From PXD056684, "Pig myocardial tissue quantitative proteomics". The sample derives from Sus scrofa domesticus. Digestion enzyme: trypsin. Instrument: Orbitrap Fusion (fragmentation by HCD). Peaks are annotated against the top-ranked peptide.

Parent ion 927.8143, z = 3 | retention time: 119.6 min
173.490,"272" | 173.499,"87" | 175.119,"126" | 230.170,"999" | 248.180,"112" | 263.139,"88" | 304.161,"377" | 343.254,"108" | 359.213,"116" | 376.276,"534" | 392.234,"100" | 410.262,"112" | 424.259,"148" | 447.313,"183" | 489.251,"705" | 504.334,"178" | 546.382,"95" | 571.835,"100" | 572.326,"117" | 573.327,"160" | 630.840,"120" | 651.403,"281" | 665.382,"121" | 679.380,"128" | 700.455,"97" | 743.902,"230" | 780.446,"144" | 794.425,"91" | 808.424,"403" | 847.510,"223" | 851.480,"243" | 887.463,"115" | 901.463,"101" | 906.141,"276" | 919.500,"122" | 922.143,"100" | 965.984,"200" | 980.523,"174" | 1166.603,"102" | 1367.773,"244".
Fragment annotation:
m/z 376.28: y1
m/z 504.33: y2
m/z 651.40: y3
m/z 780.45: y4
m/z 851.48: y5
m/z 980.52: y6
m/z 1166.60: y7
m/z 359.21: b1
m/z 847.51: b3
m/z 424.26: b3^2
m/z 571.84: b6^2
m/z 679.38: b8^2
m/z 743.90: b9^2
m/z 808.42: b10^2
m/z 901.46: b11^2
m/z 965.98: b12^2
m/z 922.14: p-17^3
m/z 230.17: whole tag
Top candidate: (+229.16)-EMK(+229.16)PPTSQEEWEAEFQK(+229.16), probability 0.99
Modified residues: a TMT 6/10/11-plex tag on the N-terminus, a TMT 6/10/11-plex tag on K3 and a TMT 6/10/11-plex tag on K17; Formula: C116[13C]12H196N25[15N]3O38S; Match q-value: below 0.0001; Observed mass: 2780.421 Da